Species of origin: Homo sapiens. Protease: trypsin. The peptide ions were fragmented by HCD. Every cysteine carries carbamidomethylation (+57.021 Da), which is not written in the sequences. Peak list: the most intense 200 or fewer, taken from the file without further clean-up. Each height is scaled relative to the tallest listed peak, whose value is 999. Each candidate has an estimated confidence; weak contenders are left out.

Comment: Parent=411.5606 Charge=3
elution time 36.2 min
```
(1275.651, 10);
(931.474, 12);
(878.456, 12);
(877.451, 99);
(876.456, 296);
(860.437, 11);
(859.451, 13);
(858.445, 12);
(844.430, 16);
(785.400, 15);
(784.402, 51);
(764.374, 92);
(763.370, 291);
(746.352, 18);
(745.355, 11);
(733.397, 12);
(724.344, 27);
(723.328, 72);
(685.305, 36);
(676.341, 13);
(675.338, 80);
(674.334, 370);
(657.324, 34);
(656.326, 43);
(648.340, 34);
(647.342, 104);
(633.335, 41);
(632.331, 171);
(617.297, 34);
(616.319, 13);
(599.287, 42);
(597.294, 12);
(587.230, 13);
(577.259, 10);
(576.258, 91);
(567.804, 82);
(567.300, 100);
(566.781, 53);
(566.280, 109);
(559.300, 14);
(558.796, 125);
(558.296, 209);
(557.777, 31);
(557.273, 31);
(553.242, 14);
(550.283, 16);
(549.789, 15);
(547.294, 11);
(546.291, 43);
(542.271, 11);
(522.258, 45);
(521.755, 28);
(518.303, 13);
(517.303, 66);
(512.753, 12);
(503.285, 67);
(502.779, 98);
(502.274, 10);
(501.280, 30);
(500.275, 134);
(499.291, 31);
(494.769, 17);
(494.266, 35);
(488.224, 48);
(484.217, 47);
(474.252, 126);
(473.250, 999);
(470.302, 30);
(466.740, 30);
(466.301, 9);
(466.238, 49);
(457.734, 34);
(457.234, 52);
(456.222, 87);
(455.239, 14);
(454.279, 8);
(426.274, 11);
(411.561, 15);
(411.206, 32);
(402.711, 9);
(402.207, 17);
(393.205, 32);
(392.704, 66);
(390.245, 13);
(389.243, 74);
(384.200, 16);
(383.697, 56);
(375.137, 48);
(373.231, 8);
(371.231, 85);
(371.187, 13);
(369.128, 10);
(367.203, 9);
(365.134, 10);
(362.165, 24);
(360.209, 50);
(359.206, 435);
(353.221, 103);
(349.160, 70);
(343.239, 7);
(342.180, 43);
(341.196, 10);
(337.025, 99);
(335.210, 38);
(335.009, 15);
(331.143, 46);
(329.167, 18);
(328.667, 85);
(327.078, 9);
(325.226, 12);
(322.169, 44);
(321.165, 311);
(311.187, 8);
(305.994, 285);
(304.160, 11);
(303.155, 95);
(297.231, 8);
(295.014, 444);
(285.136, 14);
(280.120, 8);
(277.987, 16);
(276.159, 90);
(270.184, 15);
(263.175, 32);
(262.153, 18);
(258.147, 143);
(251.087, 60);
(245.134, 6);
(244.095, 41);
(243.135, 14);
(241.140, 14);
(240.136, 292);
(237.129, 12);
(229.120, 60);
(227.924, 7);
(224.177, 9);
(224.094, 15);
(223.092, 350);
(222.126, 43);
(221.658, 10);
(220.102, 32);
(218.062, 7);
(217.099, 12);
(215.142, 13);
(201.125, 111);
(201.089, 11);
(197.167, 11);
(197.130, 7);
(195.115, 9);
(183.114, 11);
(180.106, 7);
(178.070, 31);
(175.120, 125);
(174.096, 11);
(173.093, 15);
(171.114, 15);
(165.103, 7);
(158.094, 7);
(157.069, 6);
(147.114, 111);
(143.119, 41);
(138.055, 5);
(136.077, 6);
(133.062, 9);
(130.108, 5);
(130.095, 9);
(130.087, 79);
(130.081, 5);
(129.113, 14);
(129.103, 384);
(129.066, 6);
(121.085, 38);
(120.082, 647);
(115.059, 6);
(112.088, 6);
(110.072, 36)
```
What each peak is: {"147.114": "y1", "276.159": "y2", "389.243": "y3", "517.303": "y4", "632.331": "y5", "763.370": "y6", "876.456": "y7", "502.779": "y8(2+)", "567.300": "y9(2+)", "229.120": "b2", "470.302": "b4", "844.430": "b7", "129.103": "y1-H2O", "130.087": "y1-NH3", "258.147": "y2-H2O", "371.231": "y3-H2O", "499.291": "y4-H2O", "500.275": "y4-NH3", "745.355": "y6-H2O", "746.352": "y6-NH3", "858.445": "y7-H2O", "494.266": "y8-NH3(2+)", "558.296": "y9-H2O(2+)", "201.125": "a2", "411.561": "precursor(3+)", "373.231": "internal-KIM", "375.137": "internal-MDQ", "488.224": "internal-IMDQ", "502.274": "internal-EKIM", "390.245": "y3+i", "494.769": "y8-NH3(2+)+i", "501.280": "y4-NH3+i", "503.285": "y8(2+)+i", "518.303": "y4+i", "558.796": "y9-H2O(2+)+i", "559.300": "y9-H2O(2+)+2i", "567.804": "y9(2+)+i", "633.335": "y5+i", "764.374": "y6+i", "859.451": "y7-H2O+i"}
Sequence: VEKIMDQIEK [high, 99%]
PTMs: none
Chemical formula: C53H93N13O18S
Theoretical neutral mass: 1231.6482 Da
Mass error: +9.5 ppm
Share of listed intensity explained: 30%
Bond coverage: 9 of 9
From protein: Rab5 GDP/GTP exchange factor (RABGEF1, Q9UJ41)
Observed mass: 1231.660 Da